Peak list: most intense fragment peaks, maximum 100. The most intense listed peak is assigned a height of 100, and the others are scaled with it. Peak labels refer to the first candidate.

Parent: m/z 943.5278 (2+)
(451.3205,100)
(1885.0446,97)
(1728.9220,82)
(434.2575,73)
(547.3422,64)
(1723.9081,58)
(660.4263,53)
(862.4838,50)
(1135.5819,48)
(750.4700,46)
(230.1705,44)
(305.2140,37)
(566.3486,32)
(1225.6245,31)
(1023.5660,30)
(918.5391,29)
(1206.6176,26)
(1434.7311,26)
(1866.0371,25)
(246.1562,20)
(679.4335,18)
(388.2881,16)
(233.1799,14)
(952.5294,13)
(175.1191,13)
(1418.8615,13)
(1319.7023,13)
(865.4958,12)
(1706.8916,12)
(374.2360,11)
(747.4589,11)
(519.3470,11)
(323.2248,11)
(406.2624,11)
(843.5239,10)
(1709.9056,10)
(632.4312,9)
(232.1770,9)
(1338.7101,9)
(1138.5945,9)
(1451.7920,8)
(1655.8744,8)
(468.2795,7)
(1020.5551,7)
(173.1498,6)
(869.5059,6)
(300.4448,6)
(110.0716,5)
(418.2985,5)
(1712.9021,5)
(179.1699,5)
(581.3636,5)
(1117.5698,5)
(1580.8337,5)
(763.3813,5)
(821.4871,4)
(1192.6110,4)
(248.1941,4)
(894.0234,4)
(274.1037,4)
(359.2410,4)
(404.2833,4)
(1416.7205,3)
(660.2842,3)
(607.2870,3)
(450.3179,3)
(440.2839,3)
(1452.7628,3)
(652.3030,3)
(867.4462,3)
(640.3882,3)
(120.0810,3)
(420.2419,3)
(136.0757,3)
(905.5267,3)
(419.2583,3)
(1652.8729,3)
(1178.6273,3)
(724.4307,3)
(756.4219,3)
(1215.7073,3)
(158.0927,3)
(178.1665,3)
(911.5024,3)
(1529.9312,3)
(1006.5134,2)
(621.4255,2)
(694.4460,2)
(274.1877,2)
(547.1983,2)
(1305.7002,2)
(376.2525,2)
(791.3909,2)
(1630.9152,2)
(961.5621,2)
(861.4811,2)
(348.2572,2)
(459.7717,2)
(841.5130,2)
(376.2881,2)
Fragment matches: 175.1191 [y(1)], 246.1562 [y(2)], 359.2410 [y(3)], 607.2870 [y(5)], 763.3813 [y(6)], 1135.5819 [y(10)], 1192.6110 [y(11)], 1305.7002 [y(12)], 468.2795 [b(1)], 581.3636 [b(2)], 694.4460 [b(3)], 640.3882 [b(9)(2+)], 158.0927 [y(1)-NH3], 1117.5698 [y(10)-H2O], 440.2839 [a(1)], 136.0757 [imm(Y)], 305.2140 [cleaved tag]
Putative peptide: [TMTpro]-YLLGTSLARPC[Trioxidation]IAR 0.40
Measured neutral mass: 1885.041 Da

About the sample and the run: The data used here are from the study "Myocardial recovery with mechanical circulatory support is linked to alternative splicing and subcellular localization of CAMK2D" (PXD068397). Sample origin: Homo sapiens. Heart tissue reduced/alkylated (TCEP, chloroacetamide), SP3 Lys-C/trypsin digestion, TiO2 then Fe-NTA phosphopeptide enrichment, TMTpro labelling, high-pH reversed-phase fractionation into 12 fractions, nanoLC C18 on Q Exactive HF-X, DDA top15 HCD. The protease used was trypsin. Tandem mass spectra were obtained on Q Exactive HF-X. Where isotope peaks gave a fragment's charge, it was converted to its singly charged m/z.